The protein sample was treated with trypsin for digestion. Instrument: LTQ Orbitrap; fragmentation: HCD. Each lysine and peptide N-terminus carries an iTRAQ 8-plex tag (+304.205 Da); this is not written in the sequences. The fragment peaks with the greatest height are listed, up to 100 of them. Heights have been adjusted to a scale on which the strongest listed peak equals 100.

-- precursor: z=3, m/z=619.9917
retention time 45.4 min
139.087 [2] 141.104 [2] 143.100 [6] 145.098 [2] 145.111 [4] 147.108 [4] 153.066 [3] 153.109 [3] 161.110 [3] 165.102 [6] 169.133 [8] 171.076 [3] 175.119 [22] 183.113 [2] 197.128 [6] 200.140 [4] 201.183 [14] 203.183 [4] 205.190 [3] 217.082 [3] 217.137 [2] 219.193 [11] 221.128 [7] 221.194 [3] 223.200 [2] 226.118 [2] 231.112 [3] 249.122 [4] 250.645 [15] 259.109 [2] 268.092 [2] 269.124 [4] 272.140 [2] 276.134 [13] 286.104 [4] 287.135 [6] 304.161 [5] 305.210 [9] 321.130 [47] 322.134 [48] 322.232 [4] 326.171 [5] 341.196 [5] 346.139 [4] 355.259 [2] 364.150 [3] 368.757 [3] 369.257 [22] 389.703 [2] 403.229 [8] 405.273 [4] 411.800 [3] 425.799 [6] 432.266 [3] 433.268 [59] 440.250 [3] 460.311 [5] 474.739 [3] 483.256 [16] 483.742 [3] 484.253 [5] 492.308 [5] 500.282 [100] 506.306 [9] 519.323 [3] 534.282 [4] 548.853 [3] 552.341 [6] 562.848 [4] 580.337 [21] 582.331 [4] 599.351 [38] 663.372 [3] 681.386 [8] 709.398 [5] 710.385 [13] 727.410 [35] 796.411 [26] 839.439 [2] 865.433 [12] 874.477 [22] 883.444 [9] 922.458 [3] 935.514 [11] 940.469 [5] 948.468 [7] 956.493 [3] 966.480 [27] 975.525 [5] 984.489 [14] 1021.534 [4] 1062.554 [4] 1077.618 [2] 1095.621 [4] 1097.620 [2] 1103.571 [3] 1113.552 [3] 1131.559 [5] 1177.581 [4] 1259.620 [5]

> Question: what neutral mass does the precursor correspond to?
M = (m/z − 1.00728) × 3 = 1856.953 Da.

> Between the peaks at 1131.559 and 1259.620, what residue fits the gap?
The gap is 128.061, which matches glutamine (Q), residue mass 128.059.

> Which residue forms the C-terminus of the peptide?
Arginine [R].

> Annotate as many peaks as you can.
175.12 -> y1 +R, 304.16 -> y2 +Q(deam), 403.23 -> y3 +V, 500.28 -> y4 +P, 250.65 -> y4(2+), 599.35 -> y5 +V, 727.41 -> y6 +Q, 874.48 -> y7 +F, 975.53 -> y8 +T, 1062.55 -> y9 +S, 1177.58 -> y10 +D, 433.27 -> b1 +Q, 580.34 -> b2 +F, 681.39 -> b3 +T, 796.41 -> b4 +D, 883.44 -> b5 +S, 984.49 -> b6 +T, 1131.56 -> b7 +F, 1259.62 -> b8 +Q, 287.14 -> y2-NH3, 483.26 -> y4-NH3, 710.39 -> y6-NH3, 663.37 -> b3-H2O, 865.43 -> b5-H2O, 966.48 -> b6-H2O, 1113.55 -> b7-H2O, 405.27 -> a1, 552.34 -> a2, 956.49 -> a6, 1103.57 -> a7, 169.13 -> int VP-CO, 197.13 -> int VP, 217.08 -> int TD, 221.13 -> int FT-CO, 231.11 -> int FT-H2O, 249.12 -> int FT, 276.13 -> int FQ, 326.17 -> int PVQ(deam), 346.14 -> int FTD-H2O, 364.15 -> int FTD, 305.21 -> cleaved tag

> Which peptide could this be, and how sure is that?
QFTDSTFQVPVQ(deam)R
Reliability: confident, 99%

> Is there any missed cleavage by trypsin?
No missed cleavages.